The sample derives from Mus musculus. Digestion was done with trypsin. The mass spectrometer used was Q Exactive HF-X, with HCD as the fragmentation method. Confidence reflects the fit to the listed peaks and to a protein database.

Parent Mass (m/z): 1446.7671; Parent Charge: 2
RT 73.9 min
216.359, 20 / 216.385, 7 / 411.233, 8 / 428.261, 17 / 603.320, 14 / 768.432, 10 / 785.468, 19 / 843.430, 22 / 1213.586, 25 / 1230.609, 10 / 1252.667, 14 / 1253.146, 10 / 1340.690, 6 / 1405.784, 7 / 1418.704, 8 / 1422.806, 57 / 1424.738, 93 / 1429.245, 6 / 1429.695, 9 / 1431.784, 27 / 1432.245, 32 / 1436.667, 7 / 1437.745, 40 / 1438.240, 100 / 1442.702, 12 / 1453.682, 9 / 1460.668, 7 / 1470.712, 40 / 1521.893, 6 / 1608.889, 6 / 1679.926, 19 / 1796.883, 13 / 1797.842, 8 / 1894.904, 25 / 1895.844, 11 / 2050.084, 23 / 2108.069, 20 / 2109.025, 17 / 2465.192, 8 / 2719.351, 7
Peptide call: TLSSPSNRPSGEASVPPTSAALPFLPVGR - 90%
PTMs: none; Monoisotopic mass: 2891.5141 Da; Backbone bonds with an ion: 8 of 28; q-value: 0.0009; From protein: Ataxin-2-like protein (Atxn2l, Q7TQH0); Organism: Mus musculus; Neutral mass: 2891.520 Da; Stretches of unproven order: T1-S4, P5-R8, P9-E12, P16-L22, P23-L25, P26-R29
Peaks accounted for: y4-NH3 (411.233); y4 (428.261); y7-NH3 (768.432); y7 (785.468); b8 (843.430); b12 (1213.586); y25++ (1252.667); y14-NH3 (1405.784); y14 (1422.806); prec-H2O++ (1437.745); prec-NH3++ (1438.240); b15-NH3 (1453.682); b15 (1470.712); y15 (1521.893); y16 (1608.889); y17 (1679.926); y21 (2050.084); b22 (2108.069)